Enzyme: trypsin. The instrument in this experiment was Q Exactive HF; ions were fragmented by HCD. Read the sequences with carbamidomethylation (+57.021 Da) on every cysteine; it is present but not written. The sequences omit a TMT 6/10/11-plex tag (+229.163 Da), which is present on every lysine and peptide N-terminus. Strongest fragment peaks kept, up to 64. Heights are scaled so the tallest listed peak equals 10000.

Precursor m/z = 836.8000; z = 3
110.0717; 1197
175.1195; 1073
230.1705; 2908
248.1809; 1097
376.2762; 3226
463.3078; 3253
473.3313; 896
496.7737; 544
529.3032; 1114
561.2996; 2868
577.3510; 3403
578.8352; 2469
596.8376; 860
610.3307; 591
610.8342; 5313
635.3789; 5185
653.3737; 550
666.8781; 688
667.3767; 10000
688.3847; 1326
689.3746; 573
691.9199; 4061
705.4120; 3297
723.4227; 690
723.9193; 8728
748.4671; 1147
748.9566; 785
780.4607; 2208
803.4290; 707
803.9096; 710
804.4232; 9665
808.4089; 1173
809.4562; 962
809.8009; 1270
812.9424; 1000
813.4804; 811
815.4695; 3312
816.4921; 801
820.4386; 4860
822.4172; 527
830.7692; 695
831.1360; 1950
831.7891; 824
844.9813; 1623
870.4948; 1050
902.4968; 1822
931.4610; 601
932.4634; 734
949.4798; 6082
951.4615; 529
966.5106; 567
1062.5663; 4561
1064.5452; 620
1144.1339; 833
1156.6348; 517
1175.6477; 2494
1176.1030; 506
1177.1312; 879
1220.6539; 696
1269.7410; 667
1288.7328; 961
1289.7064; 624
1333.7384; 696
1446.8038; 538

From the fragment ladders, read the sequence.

Precursor (3+) at m/z 836.8000: neutral mass 2507.378 Da.

Reading the y ions from the C-terminus, with water plus a proton (19.018) as the start:
y1 376.2762: +357.2584 = K(+229.16)
y2 463.3078: +87.0316 = S
y3 577.3510: +114.0432 = N
y4 705.4120: +128.0610 = Q
y5 820.4386: +115.0266 = D
y6 949.4798: +129.0412 = E
y7 1062.5663: +113.0865 = L/I
y8 1175.6477: +113.0814 = L/I
y9 1288.7328: +113.0851 = L/I
What remains between the final y ion and the whole peptide (MH+)? 1219.65 = residues left unassigned

Reading the b ions from the N-terminus, with a proton (1.007) as the start:
b? 1220.6539: +1219.6466 = residues left unassigned
b? 1333.7384: +113.0845 = L/I

Together the steps give [gap 1219.6466]LLLEDQNSK, with each open stretch written as its mass. Read L as L or I.

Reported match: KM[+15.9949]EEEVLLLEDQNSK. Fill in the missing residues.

Gap 1219.6466 -> [+229.1629]-K[+229.1629]M[+15.9949]EEEV (1219.652)
Whole peptide: calculated 2507.376 Da, measured 2507.378.

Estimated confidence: firm
Matched peaks: 667.3767 [b7(2+)], 723.9193 [b8(2+)], 949.4798 [y6], 610.8342 [b6(2+)], 820.4386 [y5], 1062.5663 [y7], 577.3510 [y3], 815.4695 [precursor-CH4SO(3+)], 705.4120 [y4], 463.3078 [y2], 376.2762 [y1], 230.1705 [cleaved tag], 561.2996 [b5(2+)], 1175.6477 [y8], 780.4607 [b9(2+)], 902.4968 [b11(2+)], 844.9813 [b10(2+)], 688.3847 [y4-NH3], 1288.7328 [y9], 1220.6539 [b6], 1333.7384 [b7], 1269.7410 [b7-CH4SO], 931.4610 [y6-H2O], 496.7737 [b4(2+)]